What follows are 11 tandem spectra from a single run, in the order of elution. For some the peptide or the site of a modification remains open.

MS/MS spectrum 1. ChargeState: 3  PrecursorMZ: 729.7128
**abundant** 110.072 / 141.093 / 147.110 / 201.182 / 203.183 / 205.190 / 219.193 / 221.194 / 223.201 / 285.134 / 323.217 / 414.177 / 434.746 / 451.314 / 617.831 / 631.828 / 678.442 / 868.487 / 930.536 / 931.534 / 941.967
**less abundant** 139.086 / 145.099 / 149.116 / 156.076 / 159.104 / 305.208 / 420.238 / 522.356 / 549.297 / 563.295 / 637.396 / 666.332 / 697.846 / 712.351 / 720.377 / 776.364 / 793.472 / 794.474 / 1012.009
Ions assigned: no ion series assigned
Best match: unknown

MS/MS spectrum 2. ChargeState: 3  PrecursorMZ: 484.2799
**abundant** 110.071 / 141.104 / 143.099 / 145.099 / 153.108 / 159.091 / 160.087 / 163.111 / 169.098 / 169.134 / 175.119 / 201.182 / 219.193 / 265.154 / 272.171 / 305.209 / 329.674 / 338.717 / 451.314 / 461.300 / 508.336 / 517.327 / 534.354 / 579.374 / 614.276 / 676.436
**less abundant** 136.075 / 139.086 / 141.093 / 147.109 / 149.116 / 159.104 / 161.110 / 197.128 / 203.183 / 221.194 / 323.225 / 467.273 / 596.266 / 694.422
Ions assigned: no ion series assigned
Best match: no reliable match

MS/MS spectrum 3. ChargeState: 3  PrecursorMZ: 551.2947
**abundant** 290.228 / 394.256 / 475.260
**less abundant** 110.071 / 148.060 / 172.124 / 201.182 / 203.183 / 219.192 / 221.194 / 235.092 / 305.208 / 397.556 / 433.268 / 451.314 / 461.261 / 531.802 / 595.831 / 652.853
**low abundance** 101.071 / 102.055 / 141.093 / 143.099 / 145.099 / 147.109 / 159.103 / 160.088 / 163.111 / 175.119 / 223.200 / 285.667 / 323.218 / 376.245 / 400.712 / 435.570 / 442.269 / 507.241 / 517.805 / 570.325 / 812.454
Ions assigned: y1 = 148.06 | y2 = 235.09 | b1 = 433.27 | b2 = 570.33 | b2++ = 285.67 | b4 = 812.45 | b5++ = 475.26 | b6++ = 531.80 | b7++ = 595.83 | b8++ = 652.85 | immonium Q = 101.07 | immonium E = 102.06 | immonium H = 110.07
Best match: (itraq8)-QHIEHLQNISE
Conf.: 99%
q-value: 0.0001 | Protein's organism: Penaeus vannamei | Cleavage: one end was not made by the enzyme

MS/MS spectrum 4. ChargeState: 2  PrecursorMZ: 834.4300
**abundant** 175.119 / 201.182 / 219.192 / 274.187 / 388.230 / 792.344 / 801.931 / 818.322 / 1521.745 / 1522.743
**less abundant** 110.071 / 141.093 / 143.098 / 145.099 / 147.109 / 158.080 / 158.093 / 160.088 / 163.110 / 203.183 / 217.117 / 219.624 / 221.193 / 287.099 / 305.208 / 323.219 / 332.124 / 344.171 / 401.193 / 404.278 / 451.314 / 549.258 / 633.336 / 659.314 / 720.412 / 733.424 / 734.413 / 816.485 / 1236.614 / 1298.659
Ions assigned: y1 = 175.12 | y2 = 274.19 | y1-NH3 = 158.09 | prec-CH4SO++ = 801.93
Best match: (itraq8)-M(ox)QC(cam)GPVSLEAVR with an M+1 precursor
Conf.: 50%

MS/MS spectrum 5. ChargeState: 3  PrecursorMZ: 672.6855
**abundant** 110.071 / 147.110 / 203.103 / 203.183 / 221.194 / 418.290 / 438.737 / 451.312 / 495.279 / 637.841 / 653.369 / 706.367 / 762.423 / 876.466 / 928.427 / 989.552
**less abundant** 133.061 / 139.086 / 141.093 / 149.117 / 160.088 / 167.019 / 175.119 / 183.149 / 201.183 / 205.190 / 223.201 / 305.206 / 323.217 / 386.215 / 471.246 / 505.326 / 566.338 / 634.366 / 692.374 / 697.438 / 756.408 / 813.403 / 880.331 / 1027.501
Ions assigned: y1 = 451.31 | y2 = 566.34 | y3 = 653.37 | y4 = 813.40 | y5 = 928.43 | y6 = 1027.50 | b1 = 418.29 | b2 = 505.33 | b3 = 634.37 | b4 = 762.42 | b5 = 876.47 | b6 = 989.55
Best match: (itraq8)-LSEQNLVDC(cam)SDK(itraq8)
Conf.: 99%
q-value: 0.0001 | Cleavage: one end was not made by the enzyme

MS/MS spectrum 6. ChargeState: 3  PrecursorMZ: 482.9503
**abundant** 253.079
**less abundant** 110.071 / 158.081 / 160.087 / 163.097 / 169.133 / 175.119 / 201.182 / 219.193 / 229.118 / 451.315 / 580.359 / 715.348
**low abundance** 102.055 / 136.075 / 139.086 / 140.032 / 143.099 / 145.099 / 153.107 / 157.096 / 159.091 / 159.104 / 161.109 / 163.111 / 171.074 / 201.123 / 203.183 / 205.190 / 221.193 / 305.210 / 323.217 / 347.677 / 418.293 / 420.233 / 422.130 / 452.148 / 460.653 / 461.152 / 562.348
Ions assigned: y1 = 451.32 | y2 = 580.36 | b2 = 229.12 | y2-H2O = 562.35 | a2 = 201.12 | immonium E = 102.06
Best match: VEEVTLPVEK(itraq8)
Conf.: 65%

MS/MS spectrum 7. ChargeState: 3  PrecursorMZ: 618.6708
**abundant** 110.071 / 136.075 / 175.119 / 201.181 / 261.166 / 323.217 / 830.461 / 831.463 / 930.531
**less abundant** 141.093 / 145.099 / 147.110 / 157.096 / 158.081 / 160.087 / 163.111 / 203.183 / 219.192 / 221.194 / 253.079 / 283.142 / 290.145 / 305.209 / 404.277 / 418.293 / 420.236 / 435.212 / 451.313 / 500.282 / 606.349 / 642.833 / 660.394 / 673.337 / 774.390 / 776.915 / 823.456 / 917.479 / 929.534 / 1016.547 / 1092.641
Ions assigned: y1 = 175.12 | y2 = 290.15 | y4 = 500.28 | y8 = 917.48 | b1 = 418.29 | b4 = 660.39 | b5 = 823.46 | immonium Y = 136.08 | cleaved tag = 305.21
Best match: (itraq8)-LGQGYISTTQPLDR with an M+1 precursor
Conf.: 98%
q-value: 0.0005 | Protein's organism: Penaeus vannamei

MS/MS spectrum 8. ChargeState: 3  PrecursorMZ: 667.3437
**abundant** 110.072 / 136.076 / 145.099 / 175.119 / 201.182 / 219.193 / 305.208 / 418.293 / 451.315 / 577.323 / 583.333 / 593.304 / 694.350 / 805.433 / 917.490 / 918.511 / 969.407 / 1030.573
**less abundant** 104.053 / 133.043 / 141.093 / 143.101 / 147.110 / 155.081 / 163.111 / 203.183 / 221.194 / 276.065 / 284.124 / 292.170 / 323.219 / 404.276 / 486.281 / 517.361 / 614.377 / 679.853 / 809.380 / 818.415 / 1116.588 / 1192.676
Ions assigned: y1 = 175.12 | y5 = 593.30 | y6 = 694.35 | y7 = 809.38 | y8 = 969.41 | b3 = 577.32 | b5 = 805.43 | b6 = 918.51 | immonium C(cam) = 133.04 | immonium Y = 136.08
Best match: (itraq8)-TGNLDLIC(cam)DTPGTYR
Conf.: 99%
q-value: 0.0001 | Protein's organism: Penaeus vannamei | Cleavage: one end was not made by the enzyme

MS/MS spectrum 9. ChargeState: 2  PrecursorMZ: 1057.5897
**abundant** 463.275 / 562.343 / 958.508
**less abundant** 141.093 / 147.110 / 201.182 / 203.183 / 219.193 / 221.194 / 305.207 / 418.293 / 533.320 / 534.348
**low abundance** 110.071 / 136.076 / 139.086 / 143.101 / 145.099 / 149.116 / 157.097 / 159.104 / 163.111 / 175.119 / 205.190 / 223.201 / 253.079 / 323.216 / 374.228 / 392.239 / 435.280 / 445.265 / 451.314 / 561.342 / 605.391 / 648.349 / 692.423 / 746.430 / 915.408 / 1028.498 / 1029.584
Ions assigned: y1 = 451.31 | y3 = 605.39 | y4 = 692.42 | b1 = 418.29 | b2 = 533.32 | b3 = 648.35
Best match: (itraq8)-IN(deam)DGVGVVTFDSPGK(itraq8)
Conf.: 60%

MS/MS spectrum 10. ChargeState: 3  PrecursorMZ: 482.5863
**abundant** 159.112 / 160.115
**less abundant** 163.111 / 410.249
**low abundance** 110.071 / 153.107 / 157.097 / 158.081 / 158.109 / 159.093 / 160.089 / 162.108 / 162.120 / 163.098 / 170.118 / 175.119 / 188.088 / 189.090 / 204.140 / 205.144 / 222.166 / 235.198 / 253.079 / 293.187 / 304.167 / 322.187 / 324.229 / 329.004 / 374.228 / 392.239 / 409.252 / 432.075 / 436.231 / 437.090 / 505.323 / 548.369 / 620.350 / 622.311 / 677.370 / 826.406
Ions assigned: y1 = 175.12 | y2 = 322.19 | y3 = 436.23 | y4 = 622.31 | y6 = 826.41 | b1 = 392.24 | b2 = 505.32 | b3 = 620.35 | b4 = 677.37 | immonium W = 159.09
Best match: (itraq8)-SLDGFWNFR
Conf.: 40%

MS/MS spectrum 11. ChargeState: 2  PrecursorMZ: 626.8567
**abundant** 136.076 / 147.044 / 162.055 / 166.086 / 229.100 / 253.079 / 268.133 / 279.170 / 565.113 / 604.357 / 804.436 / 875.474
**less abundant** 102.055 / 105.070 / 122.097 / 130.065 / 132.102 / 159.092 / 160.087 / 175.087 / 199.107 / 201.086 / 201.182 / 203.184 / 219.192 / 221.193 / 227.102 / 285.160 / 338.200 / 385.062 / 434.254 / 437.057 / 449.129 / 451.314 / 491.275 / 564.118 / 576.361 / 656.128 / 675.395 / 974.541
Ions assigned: y1 = 132.10 | y2 = 279.17 | b1 = 434.25 | b2 = 491.28 | b3 = 604.36 | b4 = 675.40 | b5 = 804.44 | b6 = 875.47 | b7 = 974.54 | a3 = 576.36 | immonium E = 102.06
Best match: (itraq8)-EGIAEAVFL
Conf.: 99%
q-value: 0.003 | Protein's organism: Penaeus vannamei | Cleavage: one end was not made by the enzyme

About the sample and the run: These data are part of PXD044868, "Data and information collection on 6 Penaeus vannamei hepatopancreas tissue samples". Sample origin: Penaeus vannamei. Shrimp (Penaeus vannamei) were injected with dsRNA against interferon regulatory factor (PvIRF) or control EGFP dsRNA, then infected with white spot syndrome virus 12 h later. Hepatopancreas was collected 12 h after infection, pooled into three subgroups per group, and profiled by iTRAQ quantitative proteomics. Sample details: material: hepatopancreas; treatment: white spot syndrome virus infection; time: 12 h post infection. enzyme=trypsin. Data were collected on Q Exactive HF.